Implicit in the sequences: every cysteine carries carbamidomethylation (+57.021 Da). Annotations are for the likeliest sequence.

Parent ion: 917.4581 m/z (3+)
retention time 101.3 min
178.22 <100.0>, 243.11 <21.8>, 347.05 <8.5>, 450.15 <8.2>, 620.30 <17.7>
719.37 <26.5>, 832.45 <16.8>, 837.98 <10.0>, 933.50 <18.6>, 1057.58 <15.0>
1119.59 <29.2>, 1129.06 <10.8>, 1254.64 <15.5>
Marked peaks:
- 620.30: y5
- 719.37: y6
- 832.45: y7
- 933.50: y8
- 1119.59: y9
- 1057.58: y17++
- 1254.64: y20++
- 243.11: b2
- 1129.06: y18-NH3++
Best hit: NQSFCPTVNLDK(+114.04)LWTLVSEQTR
Probability correct: 0.90
Other possibilities: none found
PTMs: a diglycine remnant of ubiquitin on K12
Formula: C119H188N34O39S
Calculated monoisotopic mass: 2749.3494 Da
Mass error: +1.1 ppm
Share of listed intensity explained: 58%
Cleavages seen: 7 of 21
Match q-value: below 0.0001
Protein match: Large ribosomal subunit protein uL15 (RPL27A, P46776)
Position in protein: 66-87
Species: Homo sapiens
Precursor neutral mass: 2749.352 Da
Order not fixed by the main ion series: N1-Q2, S3-C5, P6-L13, S18-R22

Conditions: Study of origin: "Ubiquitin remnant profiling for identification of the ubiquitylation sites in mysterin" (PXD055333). The sample is from Homo sapiens. Conditions of this sample: strain: HEK293T; material: cells; extract: K-ε-GG ubiquitin remnant peptide enrichment. Proteolytic enzyme: trypsin. Instrument: Orbitrap Fusion Lumos; fragmentation: HCD.